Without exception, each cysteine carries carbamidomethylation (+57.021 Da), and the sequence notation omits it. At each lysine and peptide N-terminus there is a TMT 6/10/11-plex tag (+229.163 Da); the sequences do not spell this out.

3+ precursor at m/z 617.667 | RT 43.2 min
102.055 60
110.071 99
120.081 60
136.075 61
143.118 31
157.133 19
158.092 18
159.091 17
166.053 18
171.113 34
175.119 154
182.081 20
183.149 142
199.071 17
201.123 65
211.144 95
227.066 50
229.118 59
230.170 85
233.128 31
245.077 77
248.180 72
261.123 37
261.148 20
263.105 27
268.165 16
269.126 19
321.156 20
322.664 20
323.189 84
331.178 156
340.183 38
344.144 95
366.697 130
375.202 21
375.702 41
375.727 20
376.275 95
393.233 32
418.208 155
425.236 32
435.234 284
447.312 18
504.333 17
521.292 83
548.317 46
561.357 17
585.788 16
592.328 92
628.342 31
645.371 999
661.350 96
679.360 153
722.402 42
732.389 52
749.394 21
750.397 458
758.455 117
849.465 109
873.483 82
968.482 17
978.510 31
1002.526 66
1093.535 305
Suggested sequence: YQASAVEDIPLPYR [firm]
Chemical formula: C82[13C]4H132N19[15N]O25; Monoisotopic mass: 1849.9777 Da; Bonds covered: 12 of 13
Fragment annotation:
102.055 60 immonium E
110.071 99 ?
120.081 60 ?
136.075 61 immonium Y
143.118 31 int(AV-CO)
157.133 19 ?
158.092 18 y1-NH3
159.091 17 ?
166.053 18 ?
171.113 34 int(AV)
175.119 154 y1
182.081 20 ?
183.149 142 int(IP-CO)
199.071 17 ?
201.123 65 int(VE-CO)
211.144 95 int(IP)
227.066 50 int(ED-H2O)
229.118 59 int(VE)
230.170 85 intact tag
233.128 31 int(PY-CO)
245.077 77 int(ED)
248.180 72 ?
261.123 37 int(PY)
261.148 20 ?
263.105 27 ?
268.165 16 ?
269.126 19 ?
321.156 20 y2-NH3
322.664 20 ?
323.189 84 y5++
331.178 156 ?
340.183 38 ?
344.144 95 int(VED)
366.697 130 ?
375.202 21 ?
375.702 41 ?
375.727 20 ?
376.275 95 ?
393.233 32 b1
418.208 155 y3-NH3
425.236 32 ?
435.234 284 y3
447.312 18 ?
504.333 17 ?
521.292 83 b2
548.317 46 y4
561.357 17 ?
585.788 16 ?
592.328 92 b3
628.342 31 y5-NH3
645.371 999 y5
661.350 96 b4-H2O
679.360 153 b4
722.402 42 a5
732.389 52 b5-H2O
749.394 21 ?
750.397 458 b5
758.455 117 y6
849.465 109 b6
873.483 82 y7
968.482 17 ?
978.510 31 b7
1002.526 66 y8
1093.535 305 b8

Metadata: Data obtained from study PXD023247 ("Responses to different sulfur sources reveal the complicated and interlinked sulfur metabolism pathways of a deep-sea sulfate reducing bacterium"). Derived from Oceanidesulfovibrio marinus. Sample conditions: run type: fraction series; strain: CS1; material: cells. Digested with trypsin. Which instrument and fragmentation? Q Exactive Plus and HCD.